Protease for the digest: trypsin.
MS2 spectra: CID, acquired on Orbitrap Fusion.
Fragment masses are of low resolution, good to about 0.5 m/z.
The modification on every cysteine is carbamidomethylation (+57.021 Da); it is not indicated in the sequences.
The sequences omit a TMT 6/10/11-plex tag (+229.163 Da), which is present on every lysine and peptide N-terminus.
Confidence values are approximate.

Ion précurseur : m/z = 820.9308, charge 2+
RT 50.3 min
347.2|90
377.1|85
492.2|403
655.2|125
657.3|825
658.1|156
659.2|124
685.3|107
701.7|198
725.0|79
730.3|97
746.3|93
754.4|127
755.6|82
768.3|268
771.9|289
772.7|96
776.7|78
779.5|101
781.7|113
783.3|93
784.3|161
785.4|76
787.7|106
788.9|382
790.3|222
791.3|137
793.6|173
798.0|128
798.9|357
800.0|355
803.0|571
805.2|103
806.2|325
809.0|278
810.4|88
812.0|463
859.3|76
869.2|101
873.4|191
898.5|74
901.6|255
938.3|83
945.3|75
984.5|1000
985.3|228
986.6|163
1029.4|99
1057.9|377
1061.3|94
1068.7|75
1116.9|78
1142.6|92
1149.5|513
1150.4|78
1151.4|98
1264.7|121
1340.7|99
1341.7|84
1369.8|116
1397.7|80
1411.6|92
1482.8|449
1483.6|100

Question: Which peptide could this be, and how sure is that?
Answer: FDYLTDTGNLPR (99%)

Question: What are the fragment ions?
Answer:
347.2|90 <n/a>
377.1|85 <b1>
492.2|403 <b2>
655.2|125 <b3>
657.3|825 <y6>
658.1|156 <y6 iso1>
659.2|124 <n/a>
685.3|107 <n/a>
701.7|198 <n/a>
725.0|79 <n/a>
730.3|97 <n/a>
746.3|93 <n/a>
754.4|127 <n/a>
755.6|82 <n/a>
768.3|268 <b4>
771.9|289 <n/a>
772.7|96 <n/a>
776.7|78 <n/a>
779.5|101 <n/a>
781.7|113 <n/a>
783.3|93 <n/a>
784.3|161 <n/a>
785.4|76 <n/a>
787.7|106 <n/a>
788.9|382 <n/a>
790.3|222 <n/a>
791.3|137 <n/a>
793.6|173 <n/a>
798.0|128 <n/a>
798.9|357 <n/a>
800.0|355 <n/a>
803.0|571 <n/a>
805.2|103 <n/a>
806.2|325 <n/a>
809.0|278 <n/a>
810.4|88 <n/a>
812.0|463 <precursor-H2O^2+>
859.3|76 <n/a>
869.2|101 <b5>
873.4|191 <y8>
898.5|74 <n/a>
901.6|255 <n/a>
938.3|83 <n/a>
945.3|75 <n/a>
984.5|1000 <b6>
985.3|228 <b6 iso1>
986.6|163 <n/a>
1029.4|99 <n/a>
1057.9|377 <n/a>
1061.3|94 <n/a>
1068.7|75 <n/a>
1116.9|78 <n/a>
1142.6|92 <n/a>
1149.5|513 <y10>
1150.4|78 <y10 iso1>
1151.4|98 <n/a>
1264.7|121 <n/a>
1340.7|99 <n/a>
1341.7|84 <n/a>
1369.8|116 <n/a>
1397.7|80 <n/a>
1411.6|92 <n/a>
1482.8|449 <n/a>
1483.6|100 <n/a>

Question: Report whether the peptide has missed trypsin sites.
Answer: No missed cleavages.